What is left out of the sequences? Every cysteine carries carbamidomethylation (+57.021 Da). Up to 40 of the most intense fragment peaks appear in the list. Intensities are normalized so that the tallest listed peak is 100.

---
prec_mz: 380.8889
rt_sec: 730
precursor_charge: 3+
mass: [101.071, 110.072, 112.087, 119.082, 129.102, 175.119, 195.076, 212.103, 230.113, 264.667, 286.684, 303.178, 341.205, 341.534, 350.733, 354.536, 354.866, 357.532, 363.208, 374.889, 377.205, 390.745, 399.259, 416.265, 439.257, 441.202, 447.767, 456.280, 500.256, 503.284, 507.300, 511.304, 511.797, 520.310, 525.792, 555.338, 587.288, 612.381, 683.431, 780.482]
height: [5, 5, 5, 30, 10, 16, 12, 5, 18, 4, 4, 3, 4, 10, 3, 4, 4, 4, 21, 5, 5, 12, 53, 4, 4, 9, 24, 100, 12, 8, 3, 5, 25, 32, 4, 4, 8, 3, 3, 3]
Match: TQNPKRIQR (prob. 0.99)
PTMs: none
Formula: C47H85N19O14
Monoisotopic mass: 1139.6523 Da
Mass error: -6.5 ppm
Intensity explained: 70%
Source protein: C-myc promoter-binding protein (DENND4A, Q7Z401)
Neutral mass: 1139.645 Da
Order taken from the database: none
Identified fragments:
mz,ion
101.071,immonium Q
112.087,immonium R-NH3
175.119,y1
212.103,b2-H2O
230.113,b2
286.684,y4++
303.178,y2
350.733,y5++
363.208,b6++
374.889,p-H2O+++
390.745,y6-NH3++
399.259,y6++
416.265,y3
447.767,y7-NH3++
456.280,y7++
511.797,y8-NH3++
520.310,y8++
555.338,y4-NH3
683.431,y5-NH3
780.482,y6-NH3

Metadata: Sample from Homo sapiens. Sample conditions: strain: HCC1143; material: cells; extract: HLA class I bound peptides (immunoprecipitation); method: Q Exactive. Fragmentation = HCD.